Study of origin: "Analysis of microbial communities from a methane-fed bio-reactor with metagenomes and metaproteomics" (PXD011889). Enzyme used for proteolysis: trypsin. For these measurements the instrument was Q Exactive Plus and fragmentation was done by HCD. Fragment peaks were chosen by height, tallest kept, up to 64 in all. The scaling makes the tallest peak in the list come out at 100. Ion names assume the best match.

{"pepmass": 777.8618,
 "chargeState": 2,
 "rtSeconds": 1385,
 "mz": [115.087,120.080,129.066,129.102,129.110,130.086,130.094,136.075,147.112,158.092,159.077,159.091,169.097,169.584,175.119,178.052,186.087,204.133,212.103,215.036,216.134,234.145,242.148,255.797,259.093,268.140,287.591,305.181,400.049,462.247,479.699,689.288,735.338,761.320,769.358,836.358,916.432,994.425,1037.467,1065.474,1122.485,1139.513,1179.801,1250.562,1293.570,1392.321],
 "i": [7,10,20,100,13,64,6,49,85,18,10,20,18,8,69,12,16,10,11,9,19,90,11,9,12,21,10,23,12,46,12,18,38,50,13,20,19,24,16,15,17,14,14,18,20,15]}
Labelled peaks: 120.08 = immonium F, 129.07 = internal AG, 129.10 = y1-H2O, 130.09 = y1-NH3, 136.08 = immonium Y, 147.11 = y1, 158.09 = internal GQ-CO, 159.08 = internal GT, 186.09 = internal GQ, 216.13 = y2-H2O, 234.15 = y2, 259.09 = internal EE, 268.14 = b2, 305.18 = y3, 689.29 = b5, 769.36 = prec-NH3^2+, 836.36 = b6, 994.43 = b8, 1037.47 = a9, 1065.47 = b9, 1122.49 = b10
Proposed sequence: (pyro)-QRYEEFGTAGQASK
Match confidence: 0.99
PTMs: cyclisation to pyroglutamate on the N-terminus
Chemical formula: C67H99N19O24
Calculated monoisotopic mass: 1553.7110 Da
Cleavages seen: 9 of 13
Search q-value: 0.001
Order not fixed by the main ion series: Q1-R2, Y3-E5, G7-T8